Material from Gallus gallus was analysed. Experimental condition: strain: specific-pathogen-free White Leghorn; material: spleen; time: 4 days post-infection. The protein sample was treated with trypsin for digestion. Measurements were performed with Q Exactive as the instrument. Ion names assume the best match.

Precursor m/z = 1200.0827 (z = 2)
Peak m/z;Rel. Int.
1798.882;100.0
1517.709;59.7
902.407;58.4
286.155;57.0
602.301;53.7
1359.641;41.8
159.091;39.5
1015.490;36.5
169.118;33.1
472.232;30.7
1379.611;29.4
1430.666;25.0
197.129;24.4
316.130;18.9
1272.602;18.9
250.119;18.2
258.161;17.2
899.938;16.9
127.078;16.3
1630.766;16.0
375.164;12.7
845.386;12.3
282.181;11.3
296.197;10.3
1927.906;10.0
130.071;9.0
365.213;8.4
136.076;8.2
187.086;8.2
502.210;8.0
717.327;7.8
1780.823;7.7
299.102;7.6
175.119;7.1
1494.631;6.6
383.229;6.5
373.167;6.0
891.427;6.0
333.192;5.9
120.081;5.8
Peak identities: 175.119 (y1); 602.301 (y5); 717.327 (y6); 845.386 (y8); 902.407 (y9); 1015.490 (y10); 1272.602 (y12); 1359.641 (y13); 1430.666 (y14); 1517.709 (y15); 1798.882 (y18); 899.938 (y18 2+); 1927.906 (y19); 286.155 (b2); 472.232 (b3); 891.427 (y18-NH3 2+); 258.161 (a2); 282.181 (PAL internal); 316.130 (WE internal); 373.167 (WW internal); 502.210 (WWE internal); 159.091 (imm. W)
Ranking: {"VWWEPALSASAWLGGADGQQNR": "99%"}
PTMs: none
Chemical formula: C108H155N31O32
Precursor mass error: +2.3 ppm
Share of listed intensity explained: 73%
Cleavages seen: 13 of 21
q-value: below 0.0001
Neutral mass: 2398.151 Da